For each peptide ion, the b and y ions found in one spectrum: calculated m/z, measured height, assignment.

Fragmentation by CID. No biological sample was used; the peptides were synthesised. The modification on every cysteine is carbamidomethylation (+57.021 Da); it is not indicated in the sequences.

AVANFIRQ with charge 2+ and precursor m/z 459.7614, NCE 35
(147.0764, 10) <y1>
(171.1128, 37) <b2>
(242.1499, 12) <b3>
(303.1775, 52) <y2>
(339.1901, 7) <y5^2>
(356.1928, 11) <b4>
(374.7086, 28) <y6^2>
(386.7269, 7) <b7^2>
(416.2616, 61) <y3>
(424.2429, 14) <y7^2>
(503.2613, 25) <b5>
(563.3300, 28) <y4>
(616.3453, 17) <b6>
(677.3729, 37) <y5>
(748.4100, 100) <y6>
(772.4464, 40) <b7>

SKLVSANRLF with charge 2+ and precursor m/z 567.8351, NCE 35
(216.1343, 23) <b2>
(279.1703, 2) <y2>
(293.6816, 5) <b6^2>
(329.2183, 22) <b3>
(428.2867, 43) <b4>
(435.2714, 4) <y3>
(485.2956, 49) <b9^2>
(515.3188, 10) <b5>
(524.3191, 5) <y9^2>
(549.3143, 32) <y4>
(586.3559, 3) <b6>
(620.3515, 25) <y5>
(707.3835, 100) <y6>
(806.4519, 78) <y7>
(856.4999, 4) <b8>
(919.5359, 69) <y8>
(969.5840, 2) <b9>

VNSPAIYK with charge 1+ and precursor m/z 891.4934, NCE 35
(301.1506, 3) <b3>
(310.1761, 11) <y2>
(423.2602, 19) <y3>
(469.2405, 10) <b5>
(494.2973, 5) <y4>
(582.3246, 34) <b6>
(591.3501, 100) <y5>
(678.3821, 52) <y6>
(745.3879, 30) <b7>
(792.4250, 10) <y7>

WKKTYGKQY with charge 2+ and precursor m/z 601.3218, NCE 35
(182.0812, 10) <y1>
(248.1317, 1) <y4^2>
(310.1397, 16) <y2>
(315.1815, 18) <b2>
(354.1974, 1) <b5^2>
(438.2347, 5) <y3>
(443.2765, 7) <b3>
(444.2347, 8) <y7^2>
(446.7556, 16) <b7^2>
(495.2562, 34) <y4>
(508.2822, 29) <y8^2>
(510.7849, 100) <b8^2>
(544.3242, 38) <b4>
(658.3195, 15) <y5>
(707.3875, 25) <b5>
(759.3672, 32) <y6>
(764.4090, 8) <b6>
(887.4622, 93) <y7>
(892.5040, 41) <b7>
(1015.5571, 8) <y8>
(1020.5625, 42) <b8>

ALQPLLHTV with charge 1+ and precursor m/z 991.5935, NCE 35
(356.1928, 14) <y3>
(469.2769, 6) <y4>
(523.3239, 6) <b5>
(636.4079, 27) <b6>
(679.4138, 97) <y6>
(773.4669, 100) <b7>
(807.4723, 1) <y7>
(874.5145, 88) <b8>
(920.5564, 1) <y8>